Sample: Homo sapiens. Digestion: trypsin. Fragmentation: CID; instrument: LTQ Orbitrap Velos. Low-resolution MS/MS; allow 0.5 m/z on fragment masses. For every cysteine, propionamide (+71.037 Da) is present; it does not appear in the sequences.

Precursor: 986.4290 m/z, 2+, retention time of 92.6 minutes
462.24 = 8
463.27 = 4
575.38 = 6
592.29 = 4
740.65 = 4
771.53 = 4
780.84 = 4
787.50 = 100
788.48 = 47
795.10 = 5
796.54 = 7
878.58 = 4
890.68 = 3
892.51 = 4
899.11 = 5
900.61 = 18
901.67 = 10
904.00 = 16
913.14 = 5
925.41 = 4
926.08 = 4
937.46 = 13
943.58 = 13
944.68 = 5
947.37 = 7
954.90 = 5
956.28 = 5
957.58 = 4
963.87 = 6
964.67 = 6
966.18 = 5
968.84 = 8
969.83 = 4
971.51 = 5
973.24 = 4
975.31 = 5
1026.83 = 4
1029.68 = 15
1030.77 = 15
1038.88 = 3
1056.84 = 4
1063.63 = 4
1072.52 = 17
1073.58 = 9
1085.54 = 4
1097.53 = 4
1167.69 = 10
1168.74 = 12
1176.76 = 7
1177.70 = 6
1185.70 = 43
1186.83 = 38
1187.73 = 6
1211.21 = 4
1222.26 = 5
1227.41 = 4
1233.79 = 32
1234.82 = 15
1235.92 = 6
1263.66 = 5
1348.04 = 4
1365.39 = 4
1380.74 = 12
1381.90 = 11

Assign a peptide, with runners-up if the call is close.
AM[Oxidation]EDEFGFEIPDIDAEK
Reliability: 99%

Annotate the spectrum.
462.24 is y_4, 575.38 is y_5, 592.29 is b_5, 787.50 is y_7, 788.48 is y_7 isotope, 796.54 is b_7, 900.61 is y_8, 901.67 is y_8 isotope, 925.41 is b_8-H2O, 943.58 is b_8, 944.68 is b_8 isotope, 1029.68 is y_9, 1072.52 is b_9, 1073.58 is b_9 isotope, 1167.69 is b_10-H2O, 1176.76 is y_10, 1177.70 is y_10 isotope, 1185.70 is b_10, 1186.83 is b_10 isotope, 1233.79 is y_11, 1234.82 is y_11 isotope, 1380.74 is y_12, 1381.90 is y_12 isotope